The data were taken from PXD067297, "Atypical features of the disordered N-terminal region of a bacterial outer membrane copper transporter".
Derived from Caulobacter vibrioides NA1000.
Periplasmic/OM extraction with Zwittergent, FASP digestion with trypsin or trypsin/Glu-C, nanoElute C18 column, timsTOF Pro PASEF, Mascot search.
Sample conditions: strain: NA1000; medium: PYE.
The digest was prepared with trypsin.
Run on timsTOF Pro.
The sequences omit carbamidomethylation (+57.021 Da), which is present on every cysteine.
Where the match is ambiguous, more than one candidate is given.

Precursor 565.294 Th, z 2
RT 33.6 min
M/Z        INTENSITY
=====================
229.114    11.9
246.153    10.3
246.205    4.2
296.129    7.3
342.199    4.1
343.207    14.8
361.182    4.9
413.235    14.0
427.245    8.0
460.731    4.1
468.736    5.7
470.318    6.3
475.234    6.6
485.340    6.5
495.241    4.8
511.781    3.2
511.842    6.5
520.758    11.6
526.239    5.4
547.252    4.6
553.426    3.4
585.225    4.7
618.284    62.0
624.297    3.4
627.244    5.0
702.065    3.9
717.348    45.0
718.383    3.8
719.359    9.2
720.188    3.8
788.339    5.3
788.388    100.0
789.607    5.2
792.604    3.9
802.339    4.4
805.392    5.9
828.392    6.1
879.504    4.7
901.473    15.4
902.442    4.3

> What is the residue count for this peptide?
Residues: 11.

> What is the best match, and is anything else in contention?
DLIAVAADDAR
Estimated confidence: 99%

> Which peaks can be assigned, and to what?
229.114 b2 | 246.153 y2 | 342.199 b3 | 361.182 y3 | 413.235 b4 | 547.252 y5 | 618.284 y6 | 717.348 y7 | 788.388 y8 | 901.473 y9

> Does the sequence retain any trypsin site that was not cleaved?
Count: 0.

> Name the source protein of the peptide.
ATP-dependent DNA helicase recG (recG, A0A0H3C9J8), residues 652 to 662.